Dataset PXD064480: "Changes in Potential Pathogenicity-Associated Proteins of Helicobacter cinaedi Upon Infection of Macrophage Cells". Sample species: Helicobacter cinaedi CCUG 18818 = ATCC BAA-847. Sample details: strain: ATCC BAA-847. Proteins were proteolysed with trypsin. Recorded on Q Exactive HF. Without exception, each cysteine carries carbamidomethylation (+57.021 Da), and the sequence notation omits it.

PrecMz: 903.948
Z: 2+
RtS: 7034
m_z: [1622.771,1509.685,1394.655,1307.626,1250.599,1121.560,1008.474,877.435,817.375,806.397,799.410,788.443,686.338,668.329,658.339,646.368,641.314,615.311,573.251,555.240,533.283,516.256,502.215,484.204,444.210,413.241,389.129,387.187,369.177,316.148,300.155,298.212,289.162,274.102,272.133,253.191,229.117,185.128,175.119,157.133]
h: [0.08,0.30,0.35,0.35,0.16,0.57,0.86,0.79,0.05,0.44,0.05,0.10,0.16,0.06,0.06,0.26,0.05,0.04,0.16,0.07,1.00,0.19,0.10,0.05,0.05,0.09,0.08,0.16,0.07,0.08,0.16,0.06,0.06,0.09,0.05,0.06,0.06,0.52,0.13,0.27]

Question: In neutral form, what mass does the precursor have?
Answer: Computed: 1805.881 Da. Method: (m/z − 1.00728) × 2.

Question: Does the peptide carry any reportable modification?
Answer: Nope.

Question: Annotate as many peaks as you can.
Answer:
| m/z | ion |
|---|---|
| 175.119 | y1 +R |
| 289.162 | y2 +N |
| 533.283 | y4 +PF |
| 646.368 | y5 +L |
| 806.397 | y6 +C |
| 877.435 | y7 +A |
| 1008.474 | y8 +M |
| 1121.560 | y9 +L |
| 1250.599 | y10 +E |
| 1307.626 | y11 +G |
| 1394.655 | y12 +S |
| 1509.685 | y13 +D |
| 1622.771 | y14 +L |
| 185.128 | b2 +IA |
| 298.212 | b3 +L |
| 413.241 | b4 +D |
| 686.338 | b7 +SGE |
| 272.133 | y2-NH3 |
| 516.256 | y4-NH3 |
| 668.329 | b7-H2O |
| 157.133 | a2 |
| 658.339 | a7 |
| 229.117 | internal-LD |
| 274.102 | internal-SGE |
| 300.155 | internal-ALD |
| 316.148 | internal-LDS |
| 387.187 | internal-ALDS |
| 389.129 | internal-DSGE |

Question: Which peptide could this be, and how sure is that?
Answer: IALDSGELMACLPFNR
Confidence: 0.99
Other contenders: none

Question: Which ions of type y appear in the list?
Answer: y1, y2, y4, y5, y6, y7, y8, y9, y10, y11, y12, y13 and y14.